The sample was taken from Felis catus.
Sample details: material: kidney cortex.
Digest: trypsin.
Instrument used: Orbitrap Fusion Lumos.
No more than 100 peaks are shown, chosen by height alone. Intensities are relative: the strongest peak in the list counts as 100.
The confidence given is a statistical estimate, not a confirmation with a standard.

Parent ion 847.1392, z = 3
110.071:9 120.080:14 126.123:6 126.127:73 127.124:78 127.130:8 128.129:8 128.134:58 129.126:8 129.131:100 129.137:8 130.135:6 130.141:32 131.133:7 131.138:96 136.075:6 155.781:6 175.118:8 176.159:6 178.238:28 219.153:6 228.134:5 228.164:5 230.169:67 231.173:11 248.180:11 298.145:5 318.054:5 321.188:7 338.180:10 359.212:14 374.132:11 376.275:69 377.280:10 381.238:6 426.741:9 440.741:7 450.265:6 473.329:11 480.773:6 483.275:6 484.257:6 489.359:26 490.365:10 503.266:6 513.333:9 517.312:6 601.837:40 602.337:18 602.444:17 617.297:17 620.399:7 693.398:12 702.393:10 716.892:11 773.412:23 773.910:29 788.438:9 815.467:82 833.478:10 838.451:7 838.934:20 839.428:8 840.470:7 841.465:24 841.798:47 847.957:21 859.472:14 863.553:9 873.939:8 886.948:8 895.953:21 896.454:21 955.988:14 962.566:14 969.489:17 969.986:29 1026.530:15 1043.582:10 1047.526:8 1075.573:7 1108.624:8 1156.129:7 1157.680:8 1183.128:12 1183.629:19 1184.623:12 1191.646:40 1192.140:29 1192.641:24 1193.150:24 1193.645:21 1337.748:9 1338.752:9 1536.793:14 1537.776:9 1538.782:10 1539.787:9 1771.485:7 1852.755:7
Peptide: [+229.1629]-EEELK[+229.1629]DTQNMNFLLK[+229.1629]
Confidence: almost certain
Other possibilities: -
Modified residues: a TMT 6/10/11-plex tag on the N-terminus, a TMT 6/10/11-plex tag on K5 and a TMT 6/10/11-plex tag on K15
Elemental formula: C104[13C]12H190N23[15N]3O34S
Calculated mass: 2538.3972 Da
Error: -0.6 ppm
Share of listed intensity explained: 59%
Cleavages seen: 9 of 14
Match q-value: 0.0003
Precursor neutral mass: 2538.396 Da
Order not fixed by the main ion series: L4-D6, T7-N9
What each peak is:
| m/z | ion |
|---|---|
| 129.131 | tag reporter |
| 131.138 | tag reporter |
| 127.124 | tag reporter |
| 126.127 | tag reporter |
| 376.275 | y1 |
| 230.169 | cleaved tag |
| 128.134 | tag reporter |
| 841.798 | precursor-17^3+ 13C |
| 601.837 | b6^2+ |
| 130.141 | tag reporter |
| 969.986 | b12^2+ 13C |
| 773.910 | b9^2+ 13C |
| 489.359 | y2 |
| 841.465 | precursor-17^3+ |
| 773.412 | b9^2+ |
| 895.953 | b11^2+ |
| 896.454 | b11^2+ 13C |
| 838.934 | b10^2+ |
| 602.337 | b6^2+ 13C |
| 602.444 | y3 |
| 969.489 | b12^2+ |
| 617.297 | b3 |
| 120.080 | immonium F |
| 359.212 | b1 |
| 231.173 | cleaved tag 13C |
| 377.280 | y1 13C |
| 490.365 | y2 13C |
| 1337.748 | y9 |
| 1338.752 | y9 13C |
| 863.553 | y5 |
| 886.948 | b11-18^2+ |
| 128.129 | tag reporter |
| 129.126 | tag reporter |
| 839.428 | b10^2+ 13C |
| 127.130 | tag reporter |
| 129.137 | tag reporter |
| 131.133 | tag reporter |
| 126.123 | tag reporter |
| 130.135 | tag reporter |